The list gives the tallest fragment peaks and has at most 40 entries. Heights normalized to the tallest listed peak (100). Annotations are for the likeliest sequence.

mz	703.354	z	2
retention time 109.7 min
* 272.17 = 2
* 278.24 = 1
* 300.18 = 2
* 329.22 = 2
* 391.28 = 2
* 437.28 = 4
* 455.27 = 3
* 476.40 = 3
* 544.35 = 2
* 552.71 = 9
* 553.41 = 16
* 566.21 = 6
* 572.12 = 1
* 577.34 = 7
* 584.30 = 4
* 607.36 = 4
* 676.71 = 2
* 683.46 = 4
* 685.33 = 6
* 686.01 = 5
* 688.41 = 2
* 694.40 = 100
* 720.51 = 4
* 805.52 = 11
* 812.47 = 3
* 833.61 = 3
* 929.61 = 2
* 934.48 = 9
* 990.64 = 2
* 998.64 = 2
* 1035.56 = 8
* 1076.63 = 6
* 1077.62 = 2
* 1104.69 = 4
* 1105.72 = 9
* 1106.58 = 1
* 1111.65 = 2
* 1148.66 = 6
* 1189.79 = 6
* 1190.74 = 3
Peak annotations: y(2) at 278.24, y(3) at 391.28, b(4)-NH3 at 455.27, y(4) at 577.34, b(5)-NH3 at 584.30, b(6)-NH3 at 683.46, y(5)-H2O at 688.41, precursor-H2O^2 at 694.40, y(6) at 805.52, b(7)-NH3 at 812.47, y(7) at 934.48, y(8) at 1035.56, y(9) at 1148.66
Peptide: QELTEVEWLMK
Certainty: 99%
Runners-up: n/a
Molecular formula: C63H100N14O20S; Bond coverage: 7 of 10; Neutral mass: 1404.693 Da; Residues the ladder does not order: Q1-E2, V6-E7, M10-K11

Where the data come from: Species sampled: Bacillus subtilis subsp. subtilis str. 168. Recorded for this sample: strain: 168 trp+; material: cells; extract: trypsin digest; method: LTQ Orbitrap Elite, CID. enzyme=trypsin. Peptides were fragmented with CID. MS2 resolution: low (0.5 m/z tolerance).